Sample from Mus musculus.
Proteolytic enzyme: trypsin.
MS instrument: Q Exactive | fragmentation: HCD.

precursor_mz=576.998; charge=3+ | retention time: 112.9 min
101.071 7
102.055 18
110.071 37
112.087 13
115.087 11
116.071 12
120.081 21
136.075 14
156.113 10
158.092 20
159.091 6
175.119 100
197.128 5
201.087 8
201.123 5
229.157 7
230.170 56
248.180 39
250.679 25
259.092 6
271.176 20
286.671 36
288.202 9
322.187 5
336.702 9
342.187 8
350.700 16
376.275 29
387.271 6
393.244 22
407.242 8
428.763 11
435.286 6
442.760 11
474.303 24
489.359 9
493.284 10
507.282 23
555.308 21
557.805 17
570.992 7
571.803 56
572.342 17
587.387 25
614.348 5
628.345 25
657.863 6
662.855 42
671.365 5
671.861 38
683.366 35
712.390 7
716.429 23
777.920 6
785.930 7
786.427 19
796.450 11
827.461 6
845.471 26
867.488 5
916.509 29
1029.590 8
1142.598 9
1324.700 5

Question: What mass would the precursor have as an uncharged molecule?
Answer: The expression (m/z − 1.00728) × 3 evaluates to 1727.972 Da.

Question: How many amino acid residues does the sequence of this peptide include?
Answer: Residues: 13.

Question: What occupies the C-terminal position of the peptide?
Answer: Arginine, symbol R.

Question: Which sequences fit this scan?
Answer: [+229.1629]-ARDQLAEELSVLR 99%

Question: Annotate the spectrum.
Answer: y1 175.119; y2 288.202; y3 387.271; y4 474.303; y5 587.387; y6 716.429; y7 845.471; y8 916.509; y9 1029.590; b2^2+ 229.157; b3^2+ 286.671; b4^2+ 350.700; b5^2+ 407.242; b6^2+ 442.760; b7^2+ 507.282; b8 1142.598; b8^2+ 571.803; b9^2+ 628.345; b10^2+ 671.861; y1-17 158.092; y2-17 271.176; y7-18 827.461; b3-17 555.308; b4-17 683.366; b4-17^2+ 342.187; b5-17 796.450; b6-17 867.488; b10-18 1324.700; b10-18^2+ 662.855; b11-18^2+ 712.390; precursor-18^3+ 570.992; int(AE) 201.087; int(LS) 201.123; int(EE) 259.092; imm. Q 101.071; imm. E 102.055; imm. R-17 112.087; intact tag 230.170